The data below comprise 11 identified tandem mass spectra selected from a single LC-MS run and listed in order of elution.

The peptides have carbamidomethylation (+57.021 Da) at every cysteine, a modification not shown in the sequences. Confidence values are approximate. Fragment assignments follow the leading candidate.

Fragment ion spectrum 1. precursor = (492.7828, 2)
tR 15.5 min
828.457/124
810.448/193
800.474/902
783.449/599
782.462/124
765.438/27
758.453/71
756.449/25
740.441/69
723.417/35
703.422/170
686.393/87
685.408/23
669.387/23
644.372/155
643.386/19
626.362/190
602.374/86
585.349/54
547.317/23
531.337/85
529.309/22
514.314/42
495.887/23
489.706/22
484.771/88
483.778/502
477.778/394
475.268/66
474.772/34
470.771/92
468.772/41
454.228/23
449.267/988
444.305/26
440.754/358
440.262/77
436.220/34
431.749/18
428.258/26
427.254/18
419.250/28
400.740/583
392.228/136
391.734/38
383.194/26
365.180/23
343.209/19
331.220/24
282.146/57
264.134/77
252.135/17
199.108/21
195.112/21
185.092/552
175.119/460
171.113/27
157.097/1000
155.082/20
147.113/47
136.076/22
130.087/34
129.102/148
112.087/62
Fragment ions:
y1 +R: 175.119
y2 +R: 331.220
y3 +L: 444.305
y4 +S: 531.337
y5 +A: 602.374
y6 +T: 703.422
y7 +P: 800.474
y7²⁺: 400.740
y8²⁺ +P: 449.267
b2 +SP: 185.092
b3 +P: 282.146
b4 +T: 383.194
b5 +A: 454.228
b8 +SLR: 810.448
y4-NH3: 514.314
y5-NH3: 585.349
y6-H2O: 685.408
y6-NH3: 686.393
y6-H2O²⁺: 343.209
y7-H2O: 782.462
y7-NH3: 783.449
y7-H2O²⁺: 391.734
y7-NH3²⁺: 392.228
y8-H2O²⁺: 440.262
y8-NH3²⁺: 440.754
b3-H2O: 264.134
b4-H2O: 365.180
b5-H2O: 436.220
a2: 157.097
precursor-H2O²⁺: 483.778
int. PT-CO: 171.113
int. PP: 195.112
int. PT: 199.108
int. PTASLR: 626.362
immonium R-NH3: 112.087
Leading candidate: SPPTASLRR, probability 0.99

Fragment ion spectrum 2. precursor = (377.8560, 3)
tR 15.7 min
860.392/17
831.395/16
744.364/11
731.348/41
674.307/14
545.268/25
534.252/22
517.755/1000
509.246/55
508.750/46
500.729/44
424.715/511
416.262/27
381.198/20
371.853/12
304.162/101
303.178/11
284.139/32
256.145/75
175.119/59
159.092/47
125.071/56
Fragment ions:
y1 +R: 175.119
y2 +E: 304.162
y4 +TE: 534.252
y6²⁺ +AR: 381.198
y7²⁺ +S: 424.715
y8²⁺ +W: 517.755
b2 +PW: 284.139
y6-NH3: 744.364
y7-NH3: 831.395
y8-H2O²⁺: 508.750
y8-NH3²⁺: 509.246
a2: 256.145
precursor-H2O³⁺: 371.853
immonium W: 159.092
Leading candidate: PWSARTEER, probability 0.99

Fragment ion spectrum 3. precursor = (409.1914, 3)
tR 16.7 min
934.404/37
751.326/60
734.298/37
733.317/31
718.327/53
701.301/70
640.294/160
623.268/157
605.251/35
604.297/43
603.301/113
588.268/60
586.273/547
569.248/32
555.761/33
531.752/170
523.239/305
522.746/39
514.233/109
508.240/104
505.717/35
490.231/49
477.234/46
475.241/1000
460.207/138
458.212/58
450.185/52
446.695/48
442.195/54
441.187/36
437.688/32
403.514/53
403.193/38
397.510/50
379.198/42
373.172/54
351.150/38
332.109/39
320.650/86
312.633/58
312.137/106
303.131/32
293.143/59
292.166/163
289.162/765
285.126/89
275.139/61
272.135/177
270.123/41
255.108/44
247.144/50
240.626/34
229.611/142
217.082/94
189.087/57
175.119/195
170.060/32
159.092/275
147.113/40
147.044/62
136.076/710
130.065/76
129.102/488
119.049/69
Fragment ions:
y1 +R: 175.119
y2 +N: 289.162
y3 +W: 475.241
y4 +Q: 603.301
y5 +D: 718.327
y7 +SE: 934.404
y8²⁺ +K: 531.752
b2 +YK: 292.166
b3 +S: 379.198
b4 +E: 508.240
b5 +D: 623.268
b5²⁺: 312.137
b6 +Q: 751.326
y2-NH3: 272.135
y3-NH3: 458.212
y3-NH3²⁺: 229.611
y4-NH3: 586.273
y5-NH3: 701.301
y5-NH3²⁺: 351.150
y8-H2O²⁺: 522.746
y8-NH3²⁺: 523.239
b2-NH3: 275.139
b4-H2O: 490.231
b5-H2O: 605.251
b5-H2O²⁺: 303.131
b6-H2O: 733.317
b6-NH3: 734.298
precursor-NH3³⁺: 403.514
int. SE-CO: 189.087
int. SE: 217.082
int. SED: 332.109
int. KSED: 460.207
immonium Y: 136.076
immonium W: 159.092
Leading candidate: YKSEDQWNR, probability 0.99

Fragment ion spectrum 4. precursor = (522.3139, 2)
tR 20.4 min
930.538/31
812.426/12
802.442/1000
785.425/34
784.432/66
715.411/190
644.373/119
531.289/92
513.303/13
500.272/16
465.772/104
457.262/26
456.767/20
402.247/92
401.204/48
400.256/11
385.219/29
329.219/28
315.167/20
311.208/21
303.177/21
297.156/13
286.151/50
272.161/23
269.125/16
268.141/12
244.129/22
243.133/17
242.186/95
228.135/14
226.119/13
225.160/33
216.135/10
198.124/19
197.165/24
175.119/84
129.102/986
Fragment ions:
y1 +R: 175.119
y2 +Q: 303.177
y3 +V: 402.247
y4 +E: 531.289
y5 +L: 644.373
y6 +A: 715.411
y7 +S: 802.442
y8 +K: 930.538
y8²⁺: 465.772
b2 +LK: 242.186
b3 +S: 329.219
b4 +A: 400.256
y2-NH3: 286.151
y3-NH3: 385.219
y7-H2O: 784.432
y8-H2O²⁺: 456.767
y8-NH3²⁺: 457.262
b2-NH3: 225.160
b3-H2O: 311.208
int. KS-H2O: 198.124
int. KS: 216.135
int. VQ: 228.135
int. LE: 243.133
int. SAL: 272.161
int. SALE: 401.204
Leading candidate: LKSALEVQR, probability 0.99

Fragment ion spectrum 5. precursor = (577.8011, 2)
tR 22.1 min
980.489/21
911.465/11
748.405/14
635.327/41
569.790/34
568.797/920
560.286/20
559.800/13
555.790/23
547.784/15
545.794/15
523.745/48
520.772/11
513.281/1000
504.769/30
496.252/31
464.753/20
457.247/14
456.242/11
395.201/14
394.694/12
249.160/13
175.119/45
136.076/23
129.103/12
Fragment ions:
y1 +R: 175.119
y3 +GY: 395.201
y4 +T: 496.252
y7²⁺ +YIR: 464.753
y8²⁺ +P: 513.281
b8: 980.489
y5-NH3: 635.327
y6-NH3: 748.405
y7-NH3²⁺: 456.242
y8-NH3²⁺: 504.769
precursor-H2O²⁺: 568.797
immonium Y: 136.076
Leading candidate: EPYIRTGYR, probability 0.99

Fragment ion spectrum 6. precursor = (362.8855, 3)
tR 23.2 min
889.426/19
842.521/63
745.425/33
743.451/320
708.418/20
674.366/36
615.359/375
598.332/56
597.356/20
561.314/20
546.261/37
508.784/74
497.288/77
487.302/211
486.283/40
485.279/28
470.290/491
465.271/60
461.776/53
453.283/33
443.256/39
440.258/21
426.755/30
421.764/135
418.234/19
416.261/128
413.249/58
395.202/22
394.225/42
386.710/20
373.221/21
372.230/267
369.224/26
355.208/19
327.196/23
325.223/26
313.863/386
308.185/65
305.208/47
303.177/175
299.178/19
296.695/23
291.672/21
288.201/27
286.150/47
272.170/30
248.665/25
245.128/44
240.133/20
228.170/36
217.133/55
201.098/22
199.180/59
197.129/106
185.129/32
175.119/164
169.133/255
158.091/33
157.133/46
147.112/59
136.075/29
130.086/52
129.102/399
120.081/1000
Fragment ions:
y1 +R: 175.119
y2 +Q: 303.177
y3 +L: 416.261
y4 +A: 487.302
y5 +Q: 615.359
y5²⁺: 308.185
y6 +K: 743.451
y6²⁺: 372.230
y7 +V: 842.521
y7²⁺: 421.764
y8²⁺ +P: 470.290
y8³⁺: 313.863
b2 +FP: 245.128
y1-NH3: 158.091
y2-NH3: 286.150
y5-NH3: 598.332
y7-NH3²⁺: 413.249
y8-NH3²⁺: 461.776
b5-H2O²⁺: 291.672
b6-H2O²⁺: 327.196
a2: 217.133
int. AL-CO: 157.133
int. PV-CO: 169.133
int. AL: 185.129
int. PV: 197.129
int. VK: 228.170
int. PVK: 325.223
int. PVKQ: 453.283
immonium F: 120.081
Leading candidate: FPVKQALQR, probability 0.99

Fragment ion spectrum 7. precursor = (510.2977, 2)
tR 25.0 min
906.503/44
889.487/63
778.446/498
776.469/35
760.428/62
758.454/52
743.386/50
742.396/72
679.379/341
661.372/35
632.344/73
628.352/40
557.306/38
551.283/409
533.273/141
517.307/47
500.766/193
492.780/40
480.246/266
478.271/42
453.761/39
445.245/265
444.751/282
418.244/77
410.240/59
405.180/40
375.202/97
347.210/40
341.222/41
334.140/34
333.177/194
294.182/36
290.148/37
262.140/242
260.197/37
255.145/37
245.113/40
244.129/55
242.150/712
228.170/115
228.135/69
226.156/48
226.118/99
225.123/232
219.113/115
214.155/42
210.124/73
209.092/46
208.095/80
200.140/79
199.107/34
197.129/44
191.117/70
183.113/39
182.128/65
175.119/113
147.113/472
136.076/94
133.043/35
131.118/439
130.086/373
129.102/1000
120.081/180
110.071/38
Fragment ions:
y1 +K: 147.113
y2 +D: 262.140
y3 +A: 333.177
y4 +F: 480.246
y5 +A: 551.283
y6 +K: 679.379
y7 +V: 778.446
y8 +Q: 906.503
y8²⁺: 453.761
b2 +LQ: 242.150
b3 +V: 341.222
b7: 758.454
y1-H2O: 129.102
y1-NH3: 130.086
y2-H2O: 244.129
y2-NH3: 245.113
y5-H2O: 533.273
y6-H2O: 661.372
y8-NH3: 889.487
y8-H2O²⁺: 444.751
y8-NH3²⁺: 445.245
b2-NH3: 225.123
b4-H2O²⁺: 226.156
a2: 214.155
int. AF-CO: 191.117
int. KA: 200.140
int. AF: 219.113
int. QV: 228.135
int. VK: 228.170
int. AFA: 290.148
int. FAD: 334.140
int. KAF: 347.210
int. AFAD: 405.180
int. KAFA: 418.244
immonium F: 120.081
Leading candidate: LQVKAFADK, probability 0.99

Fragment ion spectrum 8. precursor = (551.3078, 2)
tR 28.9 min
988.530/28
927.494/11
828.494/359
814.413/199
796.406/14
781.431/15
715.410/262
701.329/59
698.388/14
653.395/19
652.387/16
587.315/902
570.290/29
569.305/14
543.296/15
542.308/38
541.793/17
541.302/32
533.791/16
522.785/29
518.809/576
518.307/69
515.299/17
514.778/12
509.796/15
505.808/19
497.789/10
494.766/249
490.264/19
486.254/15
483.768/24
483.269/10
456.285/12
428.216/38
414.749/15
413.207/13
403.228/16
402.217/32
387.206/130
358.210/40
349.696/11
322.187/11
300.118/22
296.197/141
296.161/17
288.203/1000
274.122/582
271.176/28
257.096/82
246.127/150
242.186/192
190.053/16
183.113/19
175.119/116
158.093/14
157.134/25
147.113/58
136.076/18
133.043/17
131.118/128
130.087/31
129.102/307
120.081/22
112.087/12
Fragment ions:
y1 +R: 175.119
y2 +L: 288.203
y3 +D: 403.228
y4 +S: 490.264
y5 +P: 587.315
y6 +K: 715.410
y6²⁺: 358.210
y7 +L: 828.494
y7²⁺: 414.749
y8 +C: 988.530
y8²⁺: 494.766
b2 +LC: 274.122
b3 +L: 387.206
b4 +K: 515.299
b7 +PSD: 814.413
b8 +L: 927.494
y1-NH3: 158.093
y2-NH3: 271.176
y5-H2O: 569.305
y5-NH3: 570.290
y6-NH3: 698.388
y6-NH3²⁺: 349.696
y8-NH3²⁺: 486.254
b7-H2O: 796.406
a2: 246.127
precursor-H2O²⁺: 542.308
int. LK: 242.186
int. PSD: 300.118
int. CLK: 402.217
int. KPSD: 428.216
immonium R-NH3: 112.087
immonium C(cam): 133.043
Leading candidate: LCLKPSDLR, probability 0.99

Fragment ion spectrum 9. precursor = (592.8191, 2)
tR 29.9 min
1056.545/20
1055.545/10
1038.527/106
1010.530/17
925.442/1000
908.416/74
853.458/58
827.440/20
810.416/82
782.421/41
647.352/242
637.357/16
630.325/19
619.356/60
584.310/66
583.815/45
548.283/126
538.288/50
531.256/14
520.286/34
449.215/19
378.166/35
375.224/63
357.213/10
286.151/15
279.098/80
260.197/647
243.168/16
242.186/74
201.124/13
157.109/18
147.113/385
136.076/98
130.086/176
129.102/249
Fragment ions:
y1 +K: 147.113
y2 +L: 260.197
y3 +D: 375.224
y4 +Y: 538.288
y5 +V: 637.357
b2 +RE: 286.151
b3 +Y: 449.215
b4 +V: 548.283
b5 +V: 647.352
b6 +Y: 810.416
b7 +D: 925.442
b8 +L: 1038.527
y1-H2O: 129.102
y1-NH3: 130.086
y2-H2O: 242.186
y2-NH3: 243.168
y3-H2O: 357.213
b4-NH3: 531.256
b5-NH3: 630.325
b7-NH3: 908.416
a4: 520.286
a5: 619.356
a6: 782.421
a8: 1010.530
precursor-H2O²⁺: 583.815
precursor-NH3²⁺: 584.310
int. YD: 279.098
int. VYD: 378.166
immonium Y: 136.076
Leading candidate: REYVVYDLK, probability 0.99

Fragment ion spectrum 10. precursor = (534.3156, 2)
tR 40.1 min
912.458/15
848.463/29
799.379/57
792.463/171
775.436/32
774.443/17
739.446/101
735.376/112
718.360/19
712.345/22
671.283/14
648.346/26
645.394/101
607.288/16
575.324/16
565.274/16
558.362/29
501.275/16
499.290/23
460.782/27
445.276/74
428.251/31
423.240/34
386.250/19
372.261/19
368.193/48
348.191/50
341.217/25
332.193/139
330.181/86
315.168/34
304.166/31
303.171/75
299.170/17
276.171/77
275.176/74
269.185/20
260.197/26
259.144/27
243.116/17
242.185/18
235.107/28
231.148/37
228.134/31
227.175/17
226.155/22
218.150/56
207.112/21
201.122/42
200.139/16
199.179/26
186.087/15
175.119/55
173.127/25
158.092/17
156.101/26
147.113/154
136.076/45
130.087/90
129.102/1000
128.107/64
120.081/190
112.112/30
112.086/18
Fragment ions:
y1 +K: 147.113
y2 +A: 218.150
y3 +N: 332.193
y4 +L: 445.276
y5 +L: 558.362
y6 +S: 645.394
y7 +F: 792.463
y8²⁺ +K: 460.782
b2 +FK: 276.171
b3 +F: 423.240
y1-H2O: 129.102
y1-NH3: 130.087
y2-H2O: 200.139
y2-NH3: 201.122
y3-NH3: 315.168
y4-NH3: 428.251
y7-NH3: 775.436
b2-NH3: 259.144
int. LNA: 299.170
int. FSL-H2O: 330.181
int. LLN: 341.217
int. FSL: 348.191
immonium F: 120.081
Leading candidate: FKFSLLNAK, probability 0.99

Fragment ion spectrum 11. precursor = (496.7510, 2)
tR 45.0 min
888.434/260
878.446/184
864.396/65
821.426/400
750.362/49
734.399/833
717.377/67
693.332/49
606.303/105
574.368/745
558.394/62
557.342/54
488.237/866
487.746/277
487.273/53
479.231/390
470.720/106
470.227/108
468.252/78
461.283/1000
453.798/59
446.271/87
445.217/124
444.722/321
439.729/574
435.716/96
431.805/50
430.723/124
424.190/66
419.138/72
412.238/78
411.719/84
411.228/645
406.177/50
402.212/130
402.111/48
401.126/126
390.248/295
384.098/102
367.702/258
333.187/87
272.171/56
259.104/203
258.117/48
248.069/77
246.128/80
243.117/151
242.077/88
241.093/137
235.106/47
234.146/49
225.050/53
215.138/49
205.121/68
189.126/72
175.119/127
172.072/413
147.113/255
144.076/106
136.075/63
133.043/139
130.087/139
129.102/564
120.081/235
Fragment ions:
y1 +K: 147.113
y3 +SR: 390.248
y4 +A: 461.283
y5 +L: 574.368
y6 +C: 734.399
y6²⁺: 367.702
y7 +S: 821.426
y8 +G: 878.446
y8²⁺: 439.729
b2 +NG: 172.072
b3 +S: 259.104
b4 +C: 419.138
y1-H2O: 129.102
y1-NH3: 130.087
y5-NH3: 557.342
y6-NH3: 717.377
y7-H2O²⁺: 402.212
y8-H2O²⁺: 430.723
b3-H2O: 241.093
b3-NH3: 242.077
b4-H2O: 401.126
b4-NH3: 402.111
a2: 144.076
precursor-H2O²⁺: 487.746
precursor-NH3²⁺: 488.237
int. SC: 248.069
immonium C(cam): 133.043
Leading candidate: NGSCLASRK, probability 0.99

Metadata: Conditions of this sample: run type: standard. MS2 fragmentation method: HCD. No biological sample was used; the peptides were synthesised.